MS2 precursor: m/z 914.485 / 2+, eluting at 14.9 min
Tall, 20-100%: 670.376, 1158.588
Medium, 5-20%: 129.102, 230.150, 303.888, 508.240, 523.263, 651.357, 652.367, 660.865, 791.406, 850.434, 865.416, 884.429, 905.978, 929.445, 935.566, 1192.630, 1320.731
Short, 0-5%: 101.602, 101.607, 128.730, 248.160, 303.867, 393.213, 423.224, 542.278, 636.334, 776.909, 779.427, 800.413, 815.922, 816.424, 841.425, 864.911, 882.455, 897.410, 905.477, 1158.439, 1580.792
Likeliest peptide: TKYDKPGRPDPPEVTK (prob. 0.98)
Elemental formula: C81H130N22O26
Calculated monoisotopic mass: 1826.9527 Da
Protein match: Titin (TTN, Q8WZ42)
Species: Homo sapiens
Measured neutral mass: 1826.955 Da
Annotation: y1-18 = 129.102 | b2 = 230.150 | y2 = 248.160 | b3 = 393.213 | internal-PPEV = 423.224 | b4 = 508.240 | internal-PGRPD = 523.263 | b5 = 636.334 | y6-18 = 652.367 | y12^2+ = 660.865 | y6 = 670.376 | y14-17^2+ = 791.406 | b15^2+ = 841.425 | y8 = 882.455 | parent-18^2+ = 905.477 | parent-17^2+ = 905.978 | b10 = 1158.588 | y11 = 1192.630 | y12 = 1320.731 | b14 = 1580.792

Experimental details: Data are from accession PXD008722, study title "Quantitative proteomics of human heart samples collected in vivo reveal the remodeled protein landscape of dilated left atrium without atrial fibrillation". Biological source: Homo sapiens. Sample details: material: right atrium biopsy; clinical group: mitral valve regurgitation; fraction: 7. Protein digestion was performed with trypsin. Tandem mass spectra were obtained on Q Exactive by means of HCD fragmentation.